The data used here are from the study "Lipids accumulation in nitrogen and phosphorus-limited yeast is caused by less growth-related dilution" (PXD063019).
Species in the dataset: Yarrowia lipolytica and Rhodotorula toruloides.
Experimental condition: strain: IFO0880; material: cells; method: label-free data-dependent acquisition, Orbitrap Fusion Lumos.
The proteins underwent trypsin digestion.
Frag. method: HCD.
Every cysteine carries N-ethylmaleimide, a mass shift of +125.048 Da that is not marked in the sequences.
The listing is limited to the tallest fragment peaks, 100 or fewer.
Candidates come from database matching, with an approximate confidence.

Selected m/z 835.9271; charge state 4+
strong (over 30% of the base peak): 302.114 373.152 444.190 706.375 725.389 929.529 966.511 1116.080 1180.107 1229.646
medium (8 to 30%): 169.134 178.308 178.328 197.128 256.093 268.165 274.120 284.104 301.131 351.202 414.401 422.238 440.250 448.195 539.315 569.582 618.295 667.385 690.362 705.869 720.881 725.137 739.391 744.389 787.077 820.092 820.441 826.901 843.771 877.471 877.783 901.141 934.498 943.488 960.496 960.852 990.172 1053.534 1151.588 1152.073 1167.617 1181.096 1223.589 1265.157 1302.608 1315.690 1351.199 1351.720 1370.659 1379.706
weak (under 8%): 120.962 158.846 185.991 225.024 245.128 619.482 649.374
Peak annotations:
169.134	int(PV-CO)
197.128	int(PV)
268.165	int(APV)
274.120	a2
284.104	b2-H2O
302.114	b2
373.152	b3
440.250	int(PVATA)
444.190	b4
690.362	y13++
744.389	y22+++
787.077	y24+++
820.092	y25+++
843.771	y26+++
877.471	y27+++
901.141	y28+++
929.529	y9
934.498	y19-H2O++
943.488	y19++
966.511	y30+++
990.172	y31+++
1116.080	y22++
1151.588	y23++
1180.107	y24++
1229.646	y25++
1265.157	y26++
1315.690	y27++
1351.199	y28++
1379.706	y13
Top candidate: DWAAPVATAVGAPTFGHAAGLPSHEPVAATLMAR (fairly high)
Chemical formula: C150H230N42O43S; Calculated mass: 3339.6823 Da; Precursor mass error: -0.9 ppm; Intensity explained: 64%; Bond coverage: 13 of 33; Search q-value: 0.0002; Precursor neutral mass: 3339.679 Da; Residues whose order the peaks leave open: D1-W2, P5-V6, P13-F15, G16-L21, P22-E25, P26-R34